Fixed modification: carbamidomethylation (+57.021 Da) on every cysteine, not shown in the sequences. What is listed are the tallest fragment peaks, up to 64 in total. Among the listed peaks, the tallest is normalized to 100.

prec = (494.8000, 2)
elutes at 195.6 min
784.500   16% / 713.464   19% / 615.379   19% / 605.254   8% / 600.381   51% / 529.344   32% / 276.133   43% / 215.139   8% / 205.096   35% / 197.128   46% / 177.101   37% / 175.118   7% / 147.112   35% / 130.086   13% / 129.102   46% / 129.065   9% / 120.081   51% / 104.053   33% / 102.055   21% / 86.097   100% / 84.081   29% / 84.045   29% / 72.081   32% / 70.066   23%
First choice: GFALAGLLAR
Match confidence: 99%
Competing matches: none
Precursor error: -1.1 ppm | Share of listed intensity explained: 54% | Backbone bonds with an ion: 5 of 9 | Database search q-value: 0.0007 | Protein: Transporter (PP_3961, Q88FW6) | Location: 16-25 | Species: Pseudomonas putida | Observed mass: 987.585 Da | Order not shown by the fragments: G1-F2, G6-A9
Assigned peaks: 86.097: imm(L/I) | 120.081: imm(F) | 600.381: y6 | 276.133: b3 | 177.101: a2 | 205.096: b2 | 529.344: y5 | 713.464: y7 | 784.500: y8 | 129.065: internal AG | 175.118: y1

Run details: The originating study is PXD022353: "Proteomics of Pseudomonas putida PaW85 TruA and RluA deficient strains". The sample was sourced from Pseudomonas putida KT2440. Digestion: trypsin. Measurements were performed with LTQ Orbitrap XL as the instrument.